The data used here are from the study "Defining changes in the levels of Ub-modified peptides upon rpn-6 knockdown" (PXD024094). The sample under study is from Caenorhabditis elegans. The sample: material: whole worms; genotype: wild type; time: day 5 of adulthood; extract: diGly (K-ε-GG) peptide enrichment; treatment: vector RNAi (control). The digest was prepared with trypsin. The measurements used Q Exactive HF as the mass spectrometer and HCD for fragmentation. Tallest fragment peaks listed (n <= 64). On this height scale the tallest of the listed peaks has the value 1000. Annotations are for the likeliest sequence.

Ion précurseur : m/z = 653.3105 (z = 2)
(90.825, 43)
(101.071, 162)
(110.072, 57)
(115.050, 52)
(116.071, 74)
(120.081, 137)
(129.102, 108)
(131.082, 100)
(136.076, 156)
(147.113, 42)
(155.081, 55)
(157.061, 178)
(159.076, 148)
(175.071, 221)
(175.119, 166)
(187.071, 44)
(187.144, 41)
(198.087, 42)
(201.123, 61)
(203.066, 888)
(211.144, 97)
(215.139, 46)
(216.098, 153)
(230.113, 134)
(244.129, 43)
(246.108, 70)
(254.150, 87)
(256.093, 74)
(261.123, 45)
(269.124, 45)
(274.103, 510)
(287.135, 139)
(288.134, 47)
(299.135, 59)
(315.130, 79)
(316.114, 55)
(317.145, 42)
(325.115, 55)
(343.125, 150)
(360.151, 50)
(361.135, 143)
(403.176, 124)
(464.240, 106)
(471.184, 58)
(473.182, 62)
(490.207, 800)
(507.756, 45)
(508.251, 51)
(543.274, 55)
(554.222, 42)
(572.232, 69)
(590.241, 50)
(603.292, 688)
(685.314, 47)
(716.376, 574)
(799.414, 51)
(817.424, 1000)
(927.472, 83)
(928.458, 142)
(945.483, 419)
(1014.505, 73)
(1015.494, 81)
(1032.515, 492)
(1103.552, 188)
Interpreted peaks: 175.12 [y1], 403.18 [y2], 490.21 [y3], 603.29 [y4], 716.38 [y5], 817.42 [y6], 945.48 [y7], 1032.52 [y8], 1103.55 [y9], 203.07 [b2], 274.10 [b3], 361.14 [b4], 590.24 [b6], 473.18 [y3-NH3], 799.41 [y6-H2O], 927.47 [y7-H2O], 928.46 [y7-NH3], 464.24 [y7-H2O²⁺], 1014.51 [y8-H2O], 1015.49 [y8-NH3], 507.76 [y8-H2O²⁺], 508.25 [y8-NH3²⁺], 543.27 [y9-H2O²⁺], 256.09 [b3-H2O], 343.13 [b4-H2O], 471.18 [b5-H2O], 572.23 [b6-H2O], 685.31 [b7-H2O], 175.07 [a2], 246.11 [a3], 131.08 [AS-CO internal], 159.08 [AS internal], 187.07 [DA internal], 187.14 [TL-CO internal], 198.09 [SQ-H2O internal], 201.12 [IS internal], 215.14 [TL internal], 216.10 [SQ internal], 230.11 [QT internal], 269.12 [ASQ-H2O internal], 287.14 [ASQ internal], 299.14 [SQT-H2O internal], 317.15 [SQT internal], 101.07 [Q immonium]
Top candidate: SDASQTLISC[+125.0477]R, probability 99%
Chemical formula: C52H88N16O21S
Theoretical neutral mass: 1304.6031 Da
Bonds covered: 9 of 10
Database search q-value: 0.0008
Peptide ends: one end was not made by the enzyme
Order taken from the database: S1-D2